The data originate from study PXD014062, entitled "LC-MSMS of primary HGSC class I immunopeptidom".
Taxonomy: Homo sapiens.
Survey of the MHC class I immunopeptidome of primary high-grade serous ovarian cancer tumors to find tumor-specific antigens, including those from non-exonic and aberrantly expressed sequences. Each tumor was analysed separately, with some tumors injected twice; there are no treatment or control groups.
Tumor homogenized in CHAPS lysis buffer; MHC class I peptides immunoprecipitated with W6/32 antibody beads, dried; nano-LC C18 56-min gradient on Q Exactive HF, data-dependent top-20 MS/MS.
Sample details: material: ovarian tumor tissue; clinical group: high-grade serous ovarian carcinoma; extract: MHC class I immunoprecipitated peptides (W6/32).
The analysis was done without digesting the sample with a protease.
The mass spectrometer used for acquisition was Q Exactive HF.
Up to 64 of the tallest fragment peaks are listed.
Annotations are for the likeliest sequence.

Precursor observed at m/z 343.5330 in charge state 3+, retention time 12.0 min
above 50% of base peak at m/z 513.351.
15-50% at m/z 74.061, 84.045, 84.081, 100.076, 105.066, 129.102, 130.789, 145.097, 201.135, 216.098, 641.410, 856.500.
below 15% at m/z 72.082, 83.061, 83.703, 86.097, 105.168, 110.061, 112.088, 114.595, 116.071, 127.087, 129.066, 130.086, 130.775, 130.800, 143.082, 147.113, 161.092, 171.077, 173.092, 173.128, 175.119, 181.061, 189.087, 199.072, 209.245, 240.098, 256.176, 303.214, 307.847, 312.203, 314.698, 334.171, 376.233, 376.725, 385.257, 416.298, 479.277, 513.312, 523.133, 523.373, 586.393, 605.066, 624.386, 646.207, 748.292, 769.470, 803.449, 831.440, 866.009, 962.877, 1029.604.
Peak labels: 147.11 = y1 +K; 74.06 = y1 2+; 303.21 = y2 +R; 416.30 = y3 +L; 513.35 = y4 +P; 641.41 = y5 +Q; 769.47 = y6 +Q; 856.50 = y7 +S; 479.28 = y8 2+ +T; 173.09 = b2 +AT; 129.10 = y1-H2O; 130.09 = y1-NH3; 624.39 = y5-NH3; 376.73 = y6-NH3 2+; 145.10 = a2; 84.05 = Imm-Q-NH3; 84.08 = Imm-K-NH3; 86.10 = Imm-L/I; 112.09 = Imm-R-NH3
What it could be:
#1 ATSQQPLRK (confidence 99%)
Calculated monoisotopic mass: 1027.5774 Da; Intensity explained: 52%; Backbone bonds with an ion: 8 of 8; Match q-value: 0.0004; Species: Homo sapiens; Residues whose order the peaks leave open: none